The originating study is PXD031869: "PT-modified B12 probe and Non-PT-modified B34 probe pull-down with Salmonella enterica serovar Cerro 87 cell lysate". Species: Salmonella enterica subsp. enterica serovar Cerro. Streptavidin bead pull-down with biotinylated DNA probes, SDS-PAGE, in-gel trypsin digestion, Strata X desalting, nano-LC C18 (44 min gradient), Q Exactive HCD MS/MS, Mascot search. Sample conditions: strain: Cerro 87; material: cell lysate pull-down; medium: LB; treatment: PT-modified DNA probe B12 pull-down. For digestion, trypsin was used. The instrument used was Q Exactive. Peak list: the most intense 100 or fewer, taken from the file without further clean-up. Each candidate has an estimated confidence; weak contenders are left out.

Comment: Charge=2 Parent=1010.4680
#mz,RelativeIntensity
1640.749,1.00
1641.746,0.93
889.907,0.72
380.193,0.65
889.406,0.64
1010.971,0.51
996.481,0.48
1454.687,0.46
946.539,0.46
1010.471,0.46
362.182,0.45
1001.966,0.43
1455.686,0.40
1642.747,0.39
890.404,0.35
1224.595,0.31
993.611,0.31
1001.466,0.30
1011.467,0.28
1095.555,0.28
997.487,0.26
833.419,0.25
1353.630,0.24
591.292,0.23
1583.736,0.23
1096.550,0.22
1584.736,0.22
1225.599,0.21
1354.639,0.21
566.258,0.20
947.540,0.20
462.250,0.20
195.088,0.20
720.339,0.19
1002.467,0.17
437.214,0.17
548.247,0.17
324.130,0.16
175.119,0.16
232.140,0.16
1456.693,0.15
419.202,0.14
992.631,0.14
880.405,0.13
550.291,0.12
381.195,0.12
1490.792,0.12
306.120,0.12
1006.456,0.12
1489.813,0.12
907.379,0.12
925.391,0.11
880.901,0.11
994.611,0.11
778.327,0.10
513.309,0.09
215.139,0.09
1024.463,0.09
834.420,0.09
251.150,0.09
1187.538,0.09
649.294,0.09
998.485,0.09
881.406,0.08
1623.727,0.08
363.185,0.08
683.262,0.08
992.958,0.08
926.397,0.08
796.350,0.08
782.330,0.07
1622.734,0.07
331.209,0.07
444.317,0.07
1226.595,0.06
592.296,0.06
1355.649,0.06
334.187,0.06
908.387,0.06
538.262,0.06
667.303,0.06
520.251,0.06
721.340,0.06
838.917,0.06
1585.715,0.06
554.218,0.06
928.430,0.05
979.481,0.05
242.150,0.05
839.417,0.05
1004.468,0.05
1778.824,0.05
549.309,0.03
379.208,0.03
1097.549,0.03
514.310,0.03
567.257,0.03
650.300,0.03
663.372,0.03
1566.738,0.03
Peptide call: ELHGETEEVYLEEMVGR
Match confidence: tentative, 50%
Could also be: ELHGETEEVYIEEMVGR [tentative, 50%]
Neutral mass: 2018.921 Da
Peak assignments (first sequence): {"175.119": "y1", "195.088": "internal HG", "215.139": "a2", "232.140": "y2", "251.150": "internal LH", "306.120": "internal HGE-H2O", "324.130": "internal HGE", "331.209": "y3", "362.182": "b3-H2O", "363.185": "b3-H2O 13C", "380.193": "b3", "381.195": "b3 13C", "419.202": "b4-H2O", "437.214": "b4", "462.250": "y4", "538.262": "a5", "548.247": "b5-H2O", "566.258": "b5", "567.257": "b5 13C", "591.292": "y5", "592.296": "y5 13C", "649.294": "b6-H2O", "650.300": "b6-H2O 13C", "667.303": "b6", "720.339": "y6", "721.340": "y6 13C", "796.350": "b7", "833.419": "y7", "834.420": "y7 13C", "880.405": "y15-H2O++", "880.901": "y15-H2O++ 13C", "881.406": "y15-H2O++ 13C2", "889.406": "y15++", "889.907": "y15++ 13C", "890.404": "y15++ 13C2", "907.379": "b8-H2O", "908.387": "b8-H2O 13C", "925.391": "b8", "926.397": "b8 13C", "996.481": "y8", "997.487": "y8 13C", "998.485": "y8 13C2", "1001.466": "prec-H2O++", "1001.966": "prec-NH3++", "1002.467": "prec-NH3++ 13C", "1006.456": "b9-H2O", "1010.471": "prec++", "1010.971": "prec++ 13C", "1011.467": "prec++ 13C2", "1024.463": "b9", "1095.555": "y9", "1096.550": "y9 13C", "1097.549": "y9 13C2", "1224.595": "y10", "1225.599": "y10 13C", "1226.595": "y10 13C2", "1353.630": "y11", "1354.639": "y11 13C", "1355.649": "y11 13C2", "1454.687": "y12", "1455.686": "y12 13C", "1456.693": "y12 13C2", "1583.736": "y13", "1584.736": "y13 13C", "1622.734": "y14-H2O", "1623.727": "y14-NH3", "1640.749": "y14", "1641.746": "y14 13C", "1642.747": "y14 13C2"}